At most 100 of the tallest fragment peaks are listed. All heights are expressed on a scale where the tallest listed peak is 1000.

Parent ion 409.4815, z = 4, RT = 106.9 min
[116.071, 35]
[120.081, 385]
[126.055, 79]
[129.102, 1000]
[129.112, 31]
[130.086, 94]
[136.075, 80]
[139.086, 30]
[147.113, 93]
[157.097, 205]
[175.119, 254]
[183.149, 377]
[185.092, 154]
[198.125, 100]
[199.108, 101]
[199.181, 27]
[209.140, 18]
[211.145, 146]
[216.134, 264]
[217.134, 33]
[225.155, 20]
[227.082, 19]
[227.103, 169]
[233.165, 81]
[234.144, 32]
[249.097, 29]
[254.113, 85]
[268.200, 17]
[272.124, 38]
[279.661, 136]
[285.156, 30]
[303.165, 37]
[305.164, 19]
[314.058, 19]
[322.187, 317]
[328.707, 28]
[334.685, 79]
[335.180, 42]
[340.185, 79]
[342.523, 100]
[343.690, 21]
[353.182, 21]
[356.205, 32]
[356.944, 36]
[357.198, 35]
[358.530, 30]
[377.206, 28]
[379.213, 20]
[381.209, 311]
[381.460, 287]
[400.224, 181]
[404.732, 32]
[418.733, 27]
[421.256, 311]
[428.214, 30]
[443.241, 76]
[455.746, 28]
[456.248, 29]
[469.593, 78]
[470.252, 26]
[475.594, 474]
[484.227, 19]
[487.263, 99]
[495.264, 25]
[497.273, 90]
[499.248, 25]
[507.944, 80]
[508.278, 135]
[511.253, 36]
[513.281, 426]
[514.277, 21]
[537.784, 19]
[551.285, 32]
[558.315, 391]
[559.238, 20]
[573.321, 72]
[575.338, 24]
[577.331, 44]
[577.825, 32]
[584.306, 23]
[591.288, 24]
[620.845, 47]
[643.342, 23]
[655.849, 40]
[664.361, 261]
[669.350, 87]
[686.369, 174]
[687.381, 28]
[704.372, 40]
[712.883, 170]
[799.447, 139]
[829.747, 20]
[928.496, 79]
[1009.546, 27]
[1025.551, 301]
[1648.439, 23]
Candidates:
- IPPSSKPEIQHVFR (0.99)
Mods: none
Chemical formula: C75H119N21O20
Theoretical neutral mass: 1633.8940 Da
Explained intensity: 70%
Cleavages seen: 13 of 13
From protein: Dolichyl-diphosphooligosaccharide--protein glycosyltransferase subunit 2 (TRIADDRAFT_64329, B3SAA0)
Residues: 518-531
Precursor neutral mass: 1633.897 Da
Identified fragments: 120.08 is F immonium; 129.11 is R immonium; 157.10 is int. PS-CO; 175.12 is y1; 183.15 is a2; 185.09 is int. PS; 198.13 is int. SK-H2O; 199.11 is int. PE-CO; 211.15 is b2; 216.13 is int. SK; 227.10 is int. PE; 254.11 is int. PSS-H2O; 272.12 is int. PSS; 279.66 is y4++; 285.16 is int. SSK-H2O; 303.17 is int. SSK; 305.16 is y2-NH3; 322.19 is y2; 335.18 is y5-NH3++; 340.19 is int. PEI; 342.52 is y8+++; 343.69 is y5++; 356.94 is y12++++; 357.20 is y12++++ isotope; 381.21 is y13++++; 381.46 is y13++++ isotope; 418.73 is b8++; 421.26 is y3; 443.24 is y11+++; 455.75 is y7-H2O++; 456.25 is y7-H2O++ isotope; 475.59 is y12+++; 497.27 is int. PPSSK; 507.94 is y13+++; 508.28 is y13+++ isotope; 513.28 is y8++; 558.32 is y4; 577.33 is y9++; 620.85 is y10++; 655.85 is y11-NH3++; 664.36 is y11++; 669.35 is y5-NH3; 686.37 is y5; 704.37 is y12-NH3++; 712.88 is y12++; 928.50 is y7; 1025.55 is y8

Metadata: The sample analysed here came from Trichoplax sp. H2. The protease here was trypsin. Measured on Q Exactive (HCD).